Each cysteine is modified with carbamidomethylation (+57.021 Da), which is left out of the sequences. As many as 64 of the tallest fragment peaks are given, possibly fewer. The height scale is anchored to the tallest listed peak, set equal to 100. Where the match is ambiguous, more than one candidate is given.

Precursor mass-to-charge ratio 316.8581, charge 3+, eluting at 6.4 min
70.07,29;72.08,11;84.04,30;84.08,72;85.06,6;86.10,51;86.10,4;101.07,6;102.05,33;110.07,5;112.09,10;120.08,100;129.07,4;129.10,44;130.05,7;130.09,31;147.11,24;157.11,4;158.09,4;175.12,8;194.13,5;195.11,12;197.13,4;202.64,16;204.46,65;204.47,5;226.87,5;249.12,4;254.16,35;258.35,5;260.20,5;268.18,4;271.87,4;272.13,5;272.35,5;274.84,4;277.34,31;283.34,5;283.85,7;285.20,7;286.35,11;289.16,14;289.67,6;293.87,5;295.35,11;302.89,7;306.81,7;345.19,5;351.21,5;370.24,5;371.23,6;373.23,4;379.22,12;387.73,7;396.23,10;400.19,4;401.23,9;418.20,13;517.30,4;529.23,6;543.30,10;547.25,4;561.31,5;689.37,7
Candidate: RKFEQLK
P(correct): 0.99
Modified residues: none
Molecular formula: C43H73N13O11
Calculated mass: 947.5553 Da
Error: -2.9 ppm
Intensity explained: 52%
Bond coverage: 5 of 6
From protein: Polyadenylate-binding protein (Pabpc4, Q6PHQ9)
Protein's organism: Mus musculus
Neutral mass: 947.552 Da
Assigned peaks: imm. E-H2O = 84.04, imm. K-NH3 = 84.08, imm. L/I = 86.10, imm. Q = 101.07, imm. E = 102.05, imm. R-NH3 = 112.09, imm. F = 120.08, y1-H2O = 129.10, y1-NH3 = 130.09, y1 = 147.11, y2 = 260.20, b2-NH3 = 268.18, b2 = 285.20, b5^2+ = 345.19, y3-H2O = 370.24, y3-NH3 = 371.23, y6-H2O^2+ = 387.73, y4 = 517.30, b4-H2O = 543.30, b4 = 561.31, b5 = 689.37

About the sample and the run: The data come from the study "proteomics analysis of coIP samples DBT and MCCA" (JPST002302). organism=Mus musculus. Sample conditions: treatment: anti-DBT antibody pull-down. Enzyme used for proteolysis: trypsin. Note that the data were acquired on Q Exactive with HCD fragmentation.